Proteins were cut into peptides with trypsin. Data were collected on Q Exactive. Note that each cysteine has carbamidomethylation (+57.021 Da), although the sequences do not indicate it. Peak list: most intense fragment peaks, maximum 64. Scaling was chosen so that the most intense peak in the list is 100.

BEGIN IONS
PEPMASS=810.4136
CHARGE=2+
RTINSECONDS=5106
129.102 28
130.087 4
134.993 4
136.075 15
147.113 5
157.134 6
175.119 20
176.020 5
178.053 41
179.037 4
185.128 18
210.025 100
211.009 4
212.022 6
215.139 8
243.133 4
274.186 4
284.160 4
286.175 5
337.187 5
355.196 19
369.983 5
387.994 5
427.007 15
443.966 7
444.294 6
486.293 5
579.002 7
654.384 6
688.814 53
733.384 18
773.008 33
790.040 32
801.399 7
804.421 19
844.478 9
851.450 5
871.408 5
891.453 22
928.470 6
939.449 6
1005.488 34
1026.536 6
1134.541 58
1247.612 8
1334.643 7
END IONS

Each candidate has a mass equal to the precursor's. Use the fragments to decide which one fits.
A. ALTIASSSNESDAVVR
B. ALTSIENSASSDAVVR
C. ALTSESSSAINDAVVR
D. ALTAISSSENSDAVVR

Option B: ALTSIENSASSDAVVR.

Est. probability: 99%
Assignments: a2 157.134 | y1 175.119 | b2 185.128 | y2 274.186 | b3 286.175 | b4-H2O 355.196 | y4 444.294 | b5 486.293 | y7 733.384 | prec-H2O++ 801.399 | y8 804.421 | y9 891.453 | y10 1005.488 | y11 1134.541 | y12 1247.612 | y13 1334.643